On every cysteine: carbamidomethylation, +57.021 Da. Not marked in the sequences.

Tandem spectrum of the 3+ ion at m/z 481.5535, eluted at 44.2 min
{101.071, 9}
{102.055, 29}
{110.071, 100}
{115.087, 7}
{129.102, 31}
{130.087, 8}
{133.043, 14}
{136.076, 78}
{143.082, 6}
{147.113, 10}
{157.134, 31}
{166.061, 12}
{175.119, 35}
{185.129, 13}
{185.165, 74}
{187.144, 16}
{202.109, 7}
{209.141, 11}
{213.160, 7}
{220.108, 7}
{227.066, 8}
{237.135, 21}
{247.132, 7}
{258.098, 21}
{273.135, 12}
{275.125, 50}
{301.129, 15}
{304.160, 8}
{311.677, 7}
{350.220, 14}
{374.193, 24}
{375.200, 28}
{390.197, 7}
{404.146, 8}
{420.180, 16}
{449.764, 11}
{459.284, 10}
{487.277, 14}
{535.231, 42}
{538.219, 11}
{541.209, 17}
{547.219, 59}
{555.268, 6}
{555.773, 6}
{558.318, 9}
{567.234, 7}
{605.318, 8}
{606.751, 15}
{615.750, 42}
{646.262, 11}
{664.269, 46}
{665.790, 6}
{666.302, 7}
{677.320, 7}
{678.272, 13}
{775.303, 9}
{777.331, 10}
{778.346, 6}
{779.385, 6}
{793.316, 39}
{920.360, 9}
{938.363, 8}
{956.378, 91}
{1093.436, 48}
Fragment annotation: {"175.119": "y1", "304.160": "y2", "375.200": "y3", "535.231": "y4", "664.269": "y5", "793.316": "y6", "956.378": "y7", "1093.436": "y8", "547.219": "y8(2+)", "615.750": "y9(2+)", "213.160": "b2", "350.220": "b3", "487.277": "b4", "779.385": "b6", "390.197": "b6(2+)", "646.262": "y5-H2O", "775.303": "y6-H2O", "938.363": "y7-H2O", "538.219": "y8-H2O(2+)", "606.751": "y9-H2O(2+)", "185.165": "a2", "459.284": "a4", "209.141": "VH-CO internal", "237.135": "VH internal", "247.132": "HH-CO internal", "273.135": "HY-CO internal", "275.125": "HH internal", "301.129": "HY internal", "374.193": "VHH internal", "567.234": "HHYE internal", "102.055": "E immonium", "110.071": "H immonium", "133.043": "C(cam) immonium", "136.076": "Y immonium"}
Top hit: LVHHYEECAER
Assignment confidence: 99%
Not ruled out: none
Modifications: only the fixed ones
Chemical formula: C61H91N19O20S
Theoretical neutral mass: 1441.6408 Da
Intensity explained: 75%
Bond coverage: 9 of 10
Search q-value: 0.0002
Protein's organism: Saccharomyces cerevisiae
Cleavage: one end was not made by the enzyme

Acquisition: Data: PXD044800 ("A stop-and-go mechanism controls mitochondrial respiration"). Sample from Saccharomyces cerevisiae. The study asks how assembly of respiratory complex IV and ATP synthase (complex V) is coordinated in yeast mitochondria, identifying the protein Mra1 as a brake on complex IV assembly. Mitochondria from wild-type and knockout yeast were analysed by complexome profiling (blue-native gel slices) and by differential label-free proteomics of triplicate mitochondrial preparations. Recorded for this sample: material: mitochondria. enzyme=trypsin. The instrument in this experiment was Orbitrap Exploris 480.